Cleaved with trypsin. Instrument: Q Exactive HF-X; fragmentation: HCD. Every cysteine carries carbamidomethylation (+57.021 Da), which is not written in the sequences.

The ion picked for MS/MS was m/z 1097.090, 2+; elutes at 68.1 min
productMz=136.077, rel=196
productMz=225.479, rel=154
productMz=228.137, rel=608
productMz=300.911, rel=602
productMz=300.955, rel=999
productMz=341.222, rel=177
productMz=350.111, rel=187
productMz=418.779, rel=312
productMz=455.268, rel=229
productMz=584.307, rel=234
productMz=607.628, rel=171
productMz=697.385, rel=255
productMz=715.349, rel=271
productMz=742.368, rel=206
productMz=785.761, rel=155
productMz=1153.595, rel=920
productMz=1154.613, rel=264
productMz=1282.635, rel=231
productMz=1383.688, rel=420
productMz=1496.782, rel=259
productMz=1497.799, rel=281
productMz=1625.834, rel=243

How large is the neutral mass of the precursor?
With 1.00728 as the proton mass, (m/z − 1.00728) × 2 = 2192.165 Da.

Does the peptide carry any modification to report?
No, none to report.

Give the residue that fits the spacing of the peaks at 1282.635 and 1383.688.
The peaks are 101.053 apart, matching threonine (T) with residue mass 101.048.

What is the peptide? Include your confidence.
ININLELTEPLLDFYETR
Probability correct: 0.99

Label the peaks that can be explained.
* 1153.595 = y9
* 228.137 = b2
* 1383.688 = y11
* 715.349 = y5
* 1496.782 = y12
* 697.385 = b6
* 1625.834 = y13
* 1282.635 = y10
* 455.268 = b4
* 136.077 = immonium Y
* 341.222 = b3

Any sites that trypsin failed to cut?
None were missed.

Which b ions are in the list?
b2, b3, b4 and b6.

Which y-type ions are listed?
y5, y9, y10, y11, y12 and y13.